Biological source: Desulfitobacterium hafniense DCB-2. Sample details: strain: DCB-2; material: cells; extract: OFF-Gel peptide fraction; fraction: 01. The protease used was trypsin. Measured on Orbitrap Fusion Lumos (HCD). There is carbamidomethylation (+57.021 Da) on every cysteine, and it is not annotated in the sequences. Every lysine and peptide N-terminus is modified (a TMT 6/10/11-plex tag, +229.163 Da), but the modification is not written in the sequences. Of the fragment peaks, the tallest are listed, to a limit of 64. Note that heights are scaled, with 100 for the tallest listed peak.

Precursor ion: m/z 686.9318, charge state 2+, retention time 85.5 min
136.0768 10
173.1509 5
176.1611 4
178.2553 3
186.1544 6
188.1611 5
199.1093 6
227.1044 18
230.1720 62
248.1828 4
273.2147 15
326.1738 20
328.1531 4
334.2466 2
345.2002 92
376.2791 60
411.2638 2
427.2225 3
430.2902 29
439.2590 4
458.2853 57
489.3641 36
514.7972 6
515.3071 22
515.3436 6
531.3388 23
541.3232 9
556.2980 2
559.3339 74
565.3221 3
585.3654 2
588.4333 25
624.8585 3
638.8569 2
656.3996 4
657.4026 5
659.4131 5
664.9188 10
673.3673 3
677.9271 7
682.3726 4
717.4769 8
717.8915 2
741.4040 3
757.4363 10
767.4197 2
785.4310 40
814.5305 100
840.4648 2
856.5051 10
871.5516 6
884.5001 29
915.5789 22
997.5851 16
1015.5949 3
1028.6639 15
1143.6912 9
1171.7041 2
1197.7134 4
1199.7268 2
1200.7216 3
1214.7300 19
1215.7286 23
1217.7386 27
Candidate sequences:
* DLTPEVIK - 0.99
Chemical formula: C57[13C]8H111N11[15N]2O18
Precursor mass error: +8.1 ppm
Bond coverage: 7 of 7
From protein: 4Fe-4S ferredoxin, iron-sulfur binding (Dhaf_0257, B8G0Q6)
Residues: 149-156
Measured neutral mass: 1371.849 Da
Order not shown by the fragments: none
Fragment ions:
| m/z | ion |
|---|---|
| 814.5305 | y5 |
| 345.2002 | b1 |
| 559.3339 | b3 |
| 230.1720 | whole tag |
| 376.2791 | y1 |
| 458.2853 | b2 |
| 785.4310 | b5 |
| 489.3641 | y2 |
| 430.2902 | a2 |
| 884.5001 | b6 |
| 588.4333 | y3 |
| 531.3388 | a3 |
| 915.5789 | y6 |
| 326.1738 | int(PEV) |
| 227.1044 | int(PE) |
| 997.5851 | b7 |
| 1028.6639 | y7 |
| 757.4363 | a5 |
| 856.5051 | a6 |
| 541.3232 | b3-18 |
| 717.4769 | y4 |
| 677.9271 | parent-18(2+) |
| 199.1093 | int(TP) |
| 328.1531 | int(TPE) |
| 439.2590 | int(PEVI) |
| 427.2225 | int(TPEV) |
| 767.4197 | b5-18 |